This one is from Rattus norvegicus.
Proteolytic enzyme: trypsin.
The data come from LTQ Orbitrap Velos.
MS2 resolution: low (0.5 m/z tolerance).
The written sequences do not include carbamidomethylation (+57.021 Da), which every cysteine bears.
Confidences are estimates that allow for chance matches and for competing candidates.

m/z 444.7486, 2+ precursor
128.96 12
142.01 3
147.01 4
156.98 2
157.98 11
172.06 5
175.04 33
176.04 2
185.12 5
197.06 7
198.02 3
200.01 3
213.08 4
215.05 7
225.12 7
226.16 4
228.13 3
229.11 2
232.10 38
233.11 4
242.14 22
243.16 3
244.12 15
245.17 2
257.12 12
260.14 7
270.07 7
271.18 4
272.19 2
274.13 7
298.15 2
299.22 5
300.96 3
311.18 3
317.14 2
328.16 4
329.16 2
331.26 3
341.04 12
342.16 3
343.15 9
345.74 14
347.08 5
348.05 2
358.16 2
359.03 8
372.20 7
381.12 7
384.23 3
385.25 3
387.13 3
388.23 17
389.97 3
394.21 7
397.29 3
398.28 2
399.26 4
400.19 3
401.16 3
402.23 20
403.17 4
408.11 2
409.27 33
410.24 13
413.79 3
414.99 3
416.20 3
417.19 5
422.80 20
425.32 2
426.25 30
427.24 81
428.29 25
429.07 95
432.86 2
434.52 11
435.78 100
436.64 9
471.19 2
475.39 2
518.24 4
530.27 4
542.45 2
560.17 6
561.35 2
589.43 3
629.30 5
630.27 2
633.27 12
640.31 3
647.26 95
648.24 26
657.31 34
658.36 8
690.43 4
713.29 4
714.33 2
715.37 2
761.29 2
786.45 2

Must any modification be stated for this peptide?
No, nothing to report.

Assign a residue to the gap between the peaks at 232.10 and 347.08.
The interval measures 114.98 and matches aspartate (D), residue mass 115.03.

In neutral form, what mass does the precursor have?
Evaluating 2 × (m/z − 1.00728) gives 887.483 Da.

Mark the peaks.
[(175.04, "y1"), (232.10, "y2"), (347.08, "y3"), (647.26, "y6"), (388.23, "y7^2"), (242.14, "b2"), (657.31, "b6"), (157.98, "y1-NH3"), (225.12, "b2-NH3"), (311.18, "b3-H2O"), (426.25, "b4-NH3"), (640.31, "b6-NH3"), (435.78, "p-H2O^2"), (648.24, "y6+i"), (658.36, "b6+i")]

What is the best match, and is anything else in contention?
IKSNVDGR, 98%

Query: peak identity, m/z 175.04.
The peak at m/z 175.04 is the ion y1, which here means the last residue (R), charge 1+.

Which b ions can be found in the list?
b2 and b6.